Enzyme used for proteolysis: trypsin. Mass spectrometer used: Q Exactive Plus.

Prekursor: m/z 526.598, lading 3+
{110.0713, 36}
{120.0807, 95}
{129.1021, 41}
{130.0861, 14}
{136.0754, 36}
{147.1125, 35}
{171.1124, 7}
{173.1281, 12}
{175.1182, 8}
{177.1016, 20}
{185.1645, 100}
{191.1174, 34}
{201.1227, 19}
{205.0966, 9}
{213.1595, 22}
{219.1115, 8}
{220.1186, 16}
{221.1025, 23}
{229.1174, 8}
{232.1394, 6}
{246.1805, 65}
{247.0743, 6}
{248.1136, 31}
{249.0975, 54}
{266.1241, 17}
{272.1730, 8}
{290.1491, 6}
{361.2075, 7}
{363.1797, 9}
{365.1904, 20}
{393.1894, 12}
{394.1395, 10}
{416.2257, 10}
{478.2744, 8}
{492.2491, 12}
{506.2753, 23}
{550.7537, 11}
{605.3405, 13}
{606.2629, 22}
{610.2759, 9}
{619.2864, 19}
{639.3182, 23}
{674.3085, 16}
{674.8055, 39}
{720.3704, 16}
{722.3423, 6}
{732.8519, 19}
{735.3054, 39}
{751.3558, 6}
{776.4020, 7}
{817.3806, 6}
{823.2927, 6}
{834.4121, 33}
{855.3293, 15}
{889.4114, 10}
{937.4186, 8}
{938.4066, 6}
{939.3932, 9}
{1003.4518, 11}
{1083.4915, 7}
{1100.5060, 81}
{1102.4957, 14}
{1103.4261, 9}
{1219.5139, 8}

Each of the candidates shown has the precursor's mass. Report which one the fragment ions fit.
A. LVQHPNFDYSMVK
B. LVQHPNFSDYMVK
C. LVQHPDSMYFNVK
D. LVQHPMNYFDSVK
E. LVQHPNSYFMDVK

E = LVQHPNSYFMDVK.

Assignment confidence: 0.99
Annotated peaks: immonium H at 110.0713, immonium F at 120.0807, y1-H2O at 129.1021, y1-NH3 at 130.0861, immonium Y at 136.0754, y1 at 147.1125, a2 at 185.1645, b2 at 213.1595, y2 at 246.1805, int. MD at 247.0743, int. QH at 266.1241, y3 at 361.2075, int. QHP at 363.1797, int. VQH at 365.1904, int. FMD at 394.1395, b4 at 478.2744, y4 at 492.2491, y9++ at 550.7537, y10-H2O++ at 610.2759, y10++ at 619.2864, y5 at 639.3182, y11-H2O++ at 674.3085, y11-NH3++ at 674.8055, y12++ at 732.8519, b7 at 776.4020, y7 at 889.4114, y8 at 1003.4518, y9 at 1100.5060